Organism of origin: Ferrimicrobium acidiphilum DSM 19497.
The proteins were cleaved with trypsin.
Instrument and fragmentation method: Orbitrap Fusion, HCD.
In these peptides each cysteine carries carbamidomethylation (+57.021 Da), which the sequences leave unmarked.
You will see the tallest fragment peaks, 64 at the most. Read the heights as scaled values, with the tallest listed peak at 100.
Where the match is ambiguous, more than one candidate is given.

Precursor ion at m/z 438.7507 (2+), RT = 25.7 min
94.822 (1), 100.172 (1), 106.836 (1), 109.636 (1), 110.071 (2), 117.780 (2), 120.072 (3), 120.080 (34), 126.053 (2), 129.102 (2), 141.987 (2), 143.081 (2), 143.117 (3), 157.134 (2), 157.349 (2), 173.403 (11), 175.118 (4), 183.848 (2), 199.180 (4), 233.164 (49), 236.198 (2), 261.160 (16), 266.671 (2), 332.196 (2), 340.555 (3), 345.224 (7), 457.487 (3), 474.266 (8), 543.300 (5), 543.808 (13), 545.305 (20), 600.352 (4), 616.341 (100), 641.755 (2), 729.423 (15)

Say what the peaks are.
ion	m/z
y1 +R	175.118
y3 +GI	345.224
y4 +E	474.266
y5 +A	545.305
y6 +A	616.341
y7 +L	729.423
b2 +FL	261.160
b3 +A	332.196
a2	233.164
internal AA	143.081
Imm-F	120.080

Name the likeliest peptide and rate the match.
1. FLAAEGIR 99%

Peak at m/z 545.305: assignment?
The ion y5 gives the peak at m/z 545.305; it corresponds to the last 5 residues (AEGIR), charge 1+.

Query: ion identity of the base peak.
m/z: 616.341 | Ion: y6 | Description: the last 6 residues (AAEGIR), charge 1+